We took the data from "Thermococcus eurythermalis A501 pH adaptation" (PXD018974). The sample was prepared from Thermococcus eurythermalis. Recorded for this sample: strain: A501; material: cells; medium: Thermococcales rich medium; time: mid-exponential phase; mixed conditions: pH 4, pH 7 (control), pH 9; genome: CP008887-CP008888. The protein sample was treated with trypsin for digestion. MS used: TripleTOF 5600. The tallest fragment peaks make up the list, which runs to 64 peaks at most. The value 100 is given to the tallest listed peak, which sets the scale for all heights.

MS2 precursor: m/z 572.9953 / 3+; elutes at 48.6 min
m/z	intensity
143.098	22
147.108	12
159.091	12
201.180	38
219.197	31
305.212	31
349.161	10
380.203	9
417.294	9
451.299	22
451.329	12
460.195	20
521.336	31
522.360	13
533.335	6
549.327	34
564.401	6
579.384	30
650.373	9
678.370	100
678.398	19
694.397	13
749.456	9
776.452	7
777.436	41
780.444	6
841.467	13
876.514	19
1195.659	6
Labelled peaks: 305.212: cleaved tag; 451.329: y1; 521.336: a2; 522.360: y2; 549.327: b2; 579.384: y3; 650.373: a3; 678.370: b3; 694.397: y4; 749.456: a4; 777.436: b4; 841.467: y5; 876.514: b5; 1195.659: b8
Candidate: [iTRAQ8plex]-PFEVVFDGAK[iTRAQ8plex]
Confidence: almost certain
Also possible: n/a
Modified residues: an iTRAQ 8-plex tag on the N-terminus and an iTRAQ 8-plex tag on K10
Explained intensity: 61%
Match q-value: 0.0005
Protein: DNA polymerase sliding clamp (pcn, A0A097QVI2)
Location: 2-11
Observed mass: 1715.964 Da